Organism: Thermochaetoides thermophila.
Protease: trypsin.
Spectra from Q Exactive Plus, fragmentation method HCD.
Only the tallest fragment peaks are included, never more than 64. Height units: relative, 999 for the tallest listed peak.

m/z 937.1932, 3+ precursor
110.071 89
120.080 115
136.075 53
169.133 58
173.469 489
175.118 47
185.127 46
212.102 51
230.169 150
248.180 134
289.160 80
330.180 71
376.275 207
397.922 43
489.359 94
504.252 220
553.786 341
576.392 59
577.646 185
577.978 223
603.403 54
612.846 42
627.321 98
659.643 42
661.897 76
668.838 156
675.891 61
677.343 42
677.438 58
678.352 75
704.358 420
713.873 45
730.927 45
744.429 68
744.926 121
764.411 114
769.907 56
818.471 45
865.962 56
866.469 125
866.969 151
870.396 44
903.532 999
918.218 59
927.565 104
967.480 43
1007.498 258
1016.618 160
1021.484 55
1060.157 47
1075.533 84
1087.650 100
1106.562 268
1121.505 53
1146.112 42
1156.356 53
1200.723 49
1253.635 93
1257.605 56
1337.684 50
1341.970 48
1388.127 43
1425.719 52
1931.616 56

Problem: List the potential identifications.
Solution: [TMT6plex]-TGYNVNEVFTAIALAIPETSLK[TMT6plex]
Chance of being right: 0.99
Other contenders: nothing close

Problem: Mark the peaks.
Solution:
120.080  imm. F
136.075  imm. Y
230.169  intact tag
376.275  y1
489.359  y2
576.392  y3
677.438  y4
764.411  b5
903.532  y6
1007.498  b7
1016.618  y7
1087.650  y8
1106.562  b8
1253.635  b9
1425.719  b11

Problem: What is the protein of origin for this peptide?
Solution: Vacuolar protein sorting-associated protein 21-like protein (CTHT_0070620, G0SHN0, Chaetomium thermophilum), residues 187 to 208.

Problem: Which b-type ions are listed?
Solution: b5, b7, b8, b9 and b11.

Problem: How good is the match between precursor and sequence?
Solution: Since the calculated m/z is 937.1966, the error works out to -3.6 ppm.